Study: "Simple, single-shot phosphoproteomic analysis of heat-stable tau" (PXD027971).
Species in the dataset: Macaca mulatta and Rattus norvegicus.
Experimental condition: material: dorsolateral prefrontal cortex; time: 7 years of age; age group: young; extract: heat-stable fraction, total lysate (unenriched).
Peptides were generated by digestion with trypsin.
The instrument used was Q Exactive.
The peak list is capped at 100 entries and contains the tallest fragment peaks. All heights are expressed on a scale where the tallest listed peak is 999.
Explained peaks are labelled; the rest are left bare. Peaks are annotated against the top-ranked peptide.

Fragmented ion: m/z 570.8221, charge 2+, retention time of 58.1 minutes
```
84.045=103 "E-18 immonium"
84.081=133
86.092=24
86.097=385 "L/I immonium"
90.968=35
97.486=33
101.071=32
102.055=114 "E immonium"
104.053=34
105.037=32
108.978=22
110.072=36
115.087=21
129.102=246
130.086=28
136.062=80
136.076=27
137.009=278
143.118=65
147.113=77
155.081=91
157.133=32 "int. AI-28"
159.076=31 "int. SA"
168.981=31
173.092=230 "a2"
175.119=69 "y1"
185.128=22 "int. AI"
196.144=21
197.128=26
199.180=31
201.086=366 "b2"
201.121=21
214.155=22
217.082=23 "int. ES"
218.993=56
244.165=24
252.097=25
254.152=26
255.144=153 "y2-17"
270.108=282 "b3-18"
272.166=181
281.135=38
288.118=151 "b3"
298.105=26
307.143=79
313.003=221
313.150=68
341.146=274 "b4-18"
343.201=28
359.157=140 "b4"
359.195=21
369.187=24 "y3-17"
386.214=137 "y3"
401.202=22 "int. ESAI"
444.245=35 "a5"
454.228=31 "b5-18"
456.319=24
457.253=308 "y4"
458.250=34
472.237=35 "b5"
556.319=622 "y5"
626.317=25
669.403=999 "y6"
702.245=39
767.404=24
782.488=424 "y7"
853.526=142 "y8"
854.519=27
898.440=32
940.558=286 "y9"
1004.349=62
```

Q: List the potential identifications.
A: AESAIIVANPR (near certain)